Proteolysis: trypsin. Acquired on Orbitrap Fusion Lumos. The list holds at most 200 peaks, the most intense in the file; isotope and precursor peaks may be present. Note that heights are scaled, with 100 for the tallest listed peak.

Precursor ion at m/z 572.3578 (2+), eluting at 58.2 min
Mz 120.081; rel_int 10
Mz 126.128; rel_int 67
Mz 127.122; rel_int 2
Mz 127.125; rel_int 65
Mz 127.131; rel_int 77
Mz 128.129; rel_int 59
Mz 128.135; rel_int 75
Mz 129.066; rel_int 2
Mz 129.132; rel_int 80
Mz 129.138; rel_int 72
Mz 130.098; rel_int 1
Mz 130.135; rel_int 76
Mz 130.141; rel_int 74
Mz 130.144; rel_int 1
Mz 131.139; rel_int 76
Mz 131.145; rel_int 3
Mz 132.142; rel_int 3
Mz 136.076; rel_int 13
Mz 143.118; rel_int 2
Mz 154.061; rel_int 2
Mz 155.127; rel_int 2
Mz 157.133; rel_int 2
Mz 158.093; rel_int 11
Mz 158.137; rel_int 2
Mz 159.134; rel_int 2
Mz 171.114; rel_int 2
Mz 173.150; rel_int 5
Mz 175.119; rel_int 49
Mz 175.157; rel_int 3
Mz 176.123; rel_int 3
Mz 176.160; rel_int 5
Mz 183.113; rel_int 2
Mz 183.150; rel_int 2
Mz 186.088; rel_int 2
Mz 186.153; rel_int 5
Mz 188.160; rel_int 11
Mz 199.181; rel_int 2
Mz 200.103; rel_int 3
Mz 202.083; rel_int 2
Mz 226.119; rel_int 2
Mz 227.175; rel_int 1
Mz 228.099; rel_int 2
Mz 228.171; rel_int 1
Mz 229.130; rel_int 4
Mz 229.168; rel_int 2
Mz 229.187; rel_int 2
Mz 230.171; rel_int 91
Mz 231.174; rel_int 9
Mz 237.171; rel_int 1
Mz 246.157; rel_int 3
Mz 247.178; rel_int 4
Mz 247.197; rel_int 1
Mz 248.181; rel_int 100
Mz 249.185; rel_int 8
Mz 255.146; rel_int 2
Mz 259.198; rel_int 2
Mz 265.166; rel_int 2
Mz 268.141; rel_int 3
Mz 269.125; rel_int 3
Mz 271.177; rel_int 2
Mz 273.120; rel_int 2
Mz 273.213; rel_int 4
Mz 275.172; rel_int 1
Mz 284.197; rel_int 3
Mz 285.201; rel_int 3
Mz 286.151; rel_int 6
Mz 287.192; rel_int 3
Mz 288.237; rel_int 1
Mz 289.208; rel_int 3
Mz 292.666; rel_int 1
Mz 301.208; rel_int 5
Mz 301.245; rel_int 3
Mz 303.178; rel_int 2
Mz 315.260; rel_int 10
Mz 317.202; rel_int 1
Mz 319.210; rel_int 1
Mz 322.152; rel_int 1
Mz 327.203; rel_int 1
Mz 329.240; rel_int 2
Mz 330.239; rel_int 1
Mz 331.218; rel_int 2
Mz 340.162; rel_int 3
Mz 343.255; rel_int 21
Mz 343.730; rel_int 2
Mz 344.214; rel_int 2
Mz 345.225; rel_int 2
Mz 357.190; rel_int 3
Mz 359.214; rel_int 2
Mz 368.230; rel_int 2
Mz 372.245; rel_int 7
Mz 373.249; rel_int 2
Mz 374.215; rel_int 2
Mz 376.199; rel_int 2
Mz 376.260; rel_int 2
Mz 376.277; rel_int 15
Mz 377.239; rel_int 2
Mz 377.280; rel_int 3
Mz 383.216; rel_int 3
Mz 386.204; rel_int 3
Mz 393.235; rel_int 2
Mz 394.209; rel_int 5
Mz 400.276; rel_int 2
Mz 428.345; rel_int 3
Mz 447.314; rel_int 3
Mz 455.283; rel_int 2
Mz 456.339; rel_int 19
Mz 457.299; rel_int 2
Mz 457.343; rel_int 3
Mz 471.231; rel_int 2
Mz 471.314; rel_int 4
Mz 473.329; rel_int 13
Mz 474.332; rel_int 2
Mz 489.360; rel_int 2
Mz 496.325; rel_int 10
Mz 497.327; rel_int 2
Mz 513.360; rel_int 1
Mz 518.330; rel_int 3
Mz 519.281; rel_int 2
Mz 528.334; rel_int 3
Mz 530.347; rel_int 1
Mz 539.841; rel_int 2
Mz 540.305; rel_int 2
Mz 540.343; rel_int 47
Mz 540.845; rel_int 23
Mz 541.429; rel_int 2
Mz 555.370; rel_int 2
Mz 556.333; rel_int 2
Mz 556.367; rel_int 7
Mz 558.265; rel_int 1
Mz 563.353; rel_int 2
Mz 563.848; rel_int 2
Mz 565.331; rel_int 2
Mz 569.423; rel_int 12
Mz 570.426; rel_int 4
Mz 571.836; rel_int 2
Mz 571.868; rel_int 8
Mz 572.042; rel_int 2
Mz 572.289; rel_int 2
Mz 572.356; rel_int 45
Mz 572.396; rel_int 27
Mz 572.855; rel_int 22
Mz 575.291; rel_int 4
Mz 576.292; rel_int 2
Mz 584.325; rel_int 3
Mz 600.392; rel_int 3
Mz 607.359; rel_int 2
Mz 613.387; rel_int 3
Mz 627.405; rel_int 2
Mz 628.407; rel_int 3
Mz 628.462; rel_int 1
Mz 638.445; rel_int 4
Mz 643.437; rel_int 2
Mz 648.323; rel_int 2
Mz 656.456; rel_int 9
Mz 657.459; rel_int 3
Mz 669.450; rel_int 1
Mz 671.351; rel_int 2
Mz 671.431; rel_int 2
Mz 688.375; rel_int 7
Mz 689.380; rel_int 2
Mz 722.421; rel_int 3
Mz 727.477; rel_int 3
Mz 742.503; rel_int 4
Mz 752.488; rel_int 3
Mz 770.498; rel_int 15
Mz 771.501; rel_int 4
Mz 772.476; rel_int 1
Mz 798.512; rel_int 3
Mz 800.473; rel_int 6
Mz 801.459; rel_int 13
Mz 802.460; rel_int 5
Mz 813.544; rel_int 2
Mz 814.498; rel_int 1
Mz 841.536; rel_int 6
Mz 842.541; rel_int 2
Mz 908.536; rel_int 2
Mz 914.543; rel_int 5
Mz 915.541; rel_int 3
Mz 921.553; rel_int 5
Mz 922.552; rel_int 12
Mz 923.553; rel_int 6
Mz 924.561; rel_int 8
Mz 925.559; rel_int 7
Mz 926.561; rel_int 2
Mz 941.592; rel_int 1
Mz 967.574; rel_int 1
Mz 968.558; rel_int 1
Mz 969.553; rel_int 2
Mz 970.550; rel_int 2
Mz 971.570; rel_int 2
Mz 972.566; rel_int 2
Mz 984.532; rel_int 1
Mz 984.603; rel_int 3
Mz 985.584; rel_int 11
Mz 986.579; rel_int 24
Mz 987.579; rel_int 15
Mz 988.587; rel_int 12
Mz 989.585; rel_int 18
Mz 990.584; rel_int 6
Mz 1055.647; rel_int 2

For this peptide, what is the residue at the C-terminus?
Arginine [R].

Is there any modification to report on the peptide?
Yes, this peptide carries a TMT 6/10/11-plex tag on the N-terminus.

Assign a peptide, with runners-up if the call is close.
(tmt)-LLLSNAQR - secure, 99%

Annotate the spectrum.
126.13 reporter ion
127.12 reporter ion
127.13 reporter ion
127.13 reporter ion
128.13 reporter ion
128.14 reporter ion
129.13 reporter ion
129.14 reporter ion
130.14 reporter ion
130.14 reporter ion
130.14 reporter ion
131.14 reporter ion
131.15 reporter ion
132.14 reporter ion isotope
158.09 y1-NH3
175.12 y1
176.12 y1 isotope
230.17 cleaved tag
231.17 cleaved tag isotope
273.12 SNA internal
286.15 y2-NH3
303.18 y2
315.26 a1
343.26 b1
357.19 y3-NH3
374.22 y3
386.20 LSNA internal
428.35 a2
456.34 b2
457.34 b2 isotope
471.23 y4-NH3
541.43 a3
558.27 y5-NH3
563.35 p-H2O^2
563.85 p-NH3^2
569.42 b3
570.43 b3 isotope
572.36 p^2
572.86 p^2 isotope
575.29 y5
576.29 y5 isotope
628.46 a4
638.45 b4-H2O
656.46 b4
657.46 b4 isotope
671.35 y6-NH3
688.38 y6
689.38 y6 isotope
742.50 a5
752.49 b5-H2O
770.50 b5
771.50 b5 isotope
801.46 y7
802.46 y7 isotope
813.54 a6
841.54 b6
842.54 b6 isotope

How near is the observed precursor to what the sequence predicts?
Computed m/z 572.3560, giving +3.1 ppm error.

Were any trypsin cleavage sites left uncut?
No site was missed.